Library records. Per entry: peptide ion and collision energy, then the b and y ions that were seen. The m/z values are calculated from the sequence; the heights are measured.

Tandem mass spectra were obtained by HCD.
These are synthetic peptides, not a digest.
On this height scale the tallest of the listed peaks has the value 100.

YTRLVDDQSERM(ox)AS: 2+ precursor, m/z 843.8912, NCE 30
421.219 13 b3
480.223 10 y4
633.372 11 b5
682.334 36 b11++
748.399 100 b6
755.851 8 b12++
791.370 16 b13++
824.357 46 y7
863.426 88 b7
939.384 52 y8
1207.559 15 b10

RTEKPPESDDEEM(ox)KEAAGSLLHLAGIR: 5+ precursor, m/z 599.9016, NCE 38
175.119 25 y1
258.150 8 b4++
288.203 3 y2
306.677 33 b5++
333.706 50 y6++
345.224 20 y3
355.203 7 b6++
387.199 31 b3
390.248 10 y7++
416.262 90 y4
419.725 15 b7++
446.790 4 y8++
463.241 6 b8++
479.284 2 y14+++
490.306 5 y9++
515.294 69 b4
518.817 16 y10++
520.754 12 b9++
528.296 2 y15+++
529.346 100 y5
554.335 16 y11++
578.267 31 b10++
589.854 18 y12++
606.600 3 b15+++
612.346 5 b5
630.279 3 b16+++
642.789 18 b11++
654.375 8 y13++
666.405 76 y6
707.310 18 b12++
779.489 25 y7
780.828 8 b13++
838.442 4 b7
892.573 7 y8
913.448 2 y25+++
979.605 4 y9
1036.626 11 y10
1040.501 2 b9
1052.460 2 b19++
1107.663 7 y11
1155.528 3 b10
1178.700 5 y12
1284.570 2 b11
1307.743 2 y13

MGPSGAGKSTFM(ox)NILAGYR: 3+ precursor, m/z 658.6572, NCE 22
175.119 7 y1
373.154 8 b4
466.241 35 y4
477.247 7 y8++
579.325 100 y5
641.781 25 b13++
698.323 46 b14++
737.380 34 y13++
772.898 27 y14++
801.409 74 y15++
806.452 11 y7
844.925 54 y16++
874.409 12 b10
893.451 39 y17++
921.962 87 y18++

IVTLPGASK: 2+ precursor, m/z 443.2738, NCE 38
147.113 5 y1
213.160 14 b2
230.132 1 y5++
234.145 15 y2
305.182 8 y3
314.207 3 b3
362.203 12 y4
459.256 100 y5
572.340 6 y6
673.388 9 y7
772.456 2 y8

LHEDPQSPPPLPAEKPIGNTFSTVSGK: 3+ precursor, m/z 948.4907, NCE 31
147.113 11 y1
204.134 12 y2
251.150 100 b2
291.166 34 y3
380.193 43 b3
390.235 11 y4
452.712 10 b8++
491.282 9 y5
495.220 87 b4
501.238 12 b9++
549.764 5 b10++
578.314 13 y6
592.273 13 b5
604.320 12 y12++
606.306 8 b11++
668.367 15 y13++
720.331 15 b6
725.383 10 y7
807.363 48 b7
816.933 25 y16++
826.430 8 y8
867.446 7 b16++
904.416 10 b8
922.002 5 y18++
940.473 10 y9
970.528 29 y19++
997.495 24 y10
1001.469 5 b9
1019.054 65 y20++
1062.570 16 y21++
1098.521 5 b10
1110.579 9 y11
1175.126 38 y23++
1207.632 89 y12
1211.605 40 b11
1232.640 8 y24++
1297.161 7 y25++
1335.727 11 y13
1379.695 7 b13
1508.738 9 b14
1632.859 15 y16
1940.049 6 y19